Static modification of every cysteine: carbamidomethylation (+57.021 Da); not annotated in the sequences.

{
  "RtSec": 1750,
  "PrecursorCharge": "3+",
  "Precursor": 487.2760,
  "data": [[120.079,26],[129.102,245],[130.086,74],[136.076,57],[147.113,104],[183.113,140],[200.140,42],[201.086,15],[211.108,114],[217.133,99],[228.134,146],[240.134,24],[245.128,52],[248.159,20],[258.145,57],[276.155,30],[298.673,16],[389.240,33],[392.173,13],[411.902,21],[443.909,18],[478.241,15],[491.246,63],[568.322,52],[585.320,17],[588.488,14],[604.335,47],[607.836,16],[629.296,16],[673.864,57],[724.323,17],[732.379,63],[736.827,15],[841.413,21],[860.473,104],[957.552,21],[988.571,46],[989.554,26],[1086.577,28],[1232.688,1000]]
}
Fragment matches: 1232.688 y10, 129.102 y1-H2O, 228.134 b2, 211.108 b2-NH3, 147.113 y1, 860.473 y7, 217.133 int. PF-CO, 130.086 y1-NH3, 732.379 y6, 258.145 y2-H2O, 673.864 y11(2+), 568.322 y9(2+), 245.128 int. PF, 988.571 y8, 200.140 a2, 389.240 y3, 276.155 y2, 120.079 imm(F), 607.836 y10-H2O(2+)
Leading candidate: LNPFKKDEVIEK (99%)
Elemental formula: C67H110N16O20 | Theoretical neutral mass: 1458.8082 Da | Explained intensity: 79% | Cleavages seen: 9 of 11 | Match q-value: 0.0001 | Precursor neutral mass: 1458.806 Da

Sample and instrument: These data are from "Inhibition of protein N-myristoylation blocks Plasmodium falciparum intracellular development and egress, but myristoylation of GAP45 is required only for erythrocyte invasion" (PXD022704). Taxon: Plasmodium falciparum 3D7. The sample: strain: 3D7; material: schizont-stage parasites (saponin-lysed infected erythrocytes); treatment: vehicle (DMSO); time: 11 hours labelling, 34 to 45 hours post-invasion; medium: RPMI 1640 with Albumax II; extract: YnMyr-labelled proteins, neutravidin enriched. Peptides were generated by digestion with trypsin. The data come from Q Exactive.